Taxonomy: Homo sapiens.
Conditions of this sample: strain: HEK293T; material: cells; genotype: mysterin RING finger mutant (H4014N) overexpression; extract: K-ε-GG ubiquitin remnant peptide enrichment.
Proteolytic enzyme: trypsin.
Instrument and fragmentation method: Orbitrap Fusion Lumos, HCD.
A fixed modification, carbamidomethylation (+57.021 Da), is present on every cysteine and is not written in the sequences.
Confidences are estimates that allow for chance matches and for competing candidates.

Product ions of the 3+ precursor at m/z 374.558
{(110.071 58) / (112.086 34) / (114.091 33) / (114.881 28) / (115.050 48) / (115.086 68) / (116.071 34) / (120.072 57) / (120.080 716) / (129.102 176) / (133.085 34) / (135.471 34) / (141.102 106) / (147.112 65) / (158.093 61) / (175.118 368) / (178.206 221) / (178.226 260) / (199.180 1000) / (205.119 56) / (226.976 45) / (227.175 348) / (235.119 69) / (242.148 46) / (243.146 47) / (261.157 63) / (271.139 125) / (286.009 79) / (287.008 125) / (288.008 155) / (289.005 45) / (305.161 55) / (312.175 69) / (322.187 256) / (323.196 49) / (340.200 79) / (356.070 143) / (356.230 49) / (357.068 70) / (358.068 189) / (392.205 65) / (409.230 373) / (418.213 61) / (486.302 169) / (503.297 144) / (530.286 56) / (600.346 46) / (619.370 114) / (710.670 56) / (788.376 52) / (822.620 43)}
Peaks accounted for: y1 at 175.12, y2 at 312.18, y3 at 409.23, y3²⁺ at 205.12, y5 at 619.37, b2 at 356.23, b3 at 503.30, b4 at 600.35, y1-NH3 at 158.09, y3-NH3 at 392.21, b3-H2O²⁺ at 243.15, Imm-H at 110.07, Imm-R-NH3 at 112.09, Imm-F at 120.08
Proposed sequence: IK[GG]FPLPHR (prob. 99%)
Modified residues: a diglycine remnant of ubiquitin on K2; Monoisotopic mass: 1120.6505 Da; Bonds covered: 6 of 7; Species: Homo sapiens; Measured neutral mass: 1120.652 Da; Order not shown by the fragments: I1-K2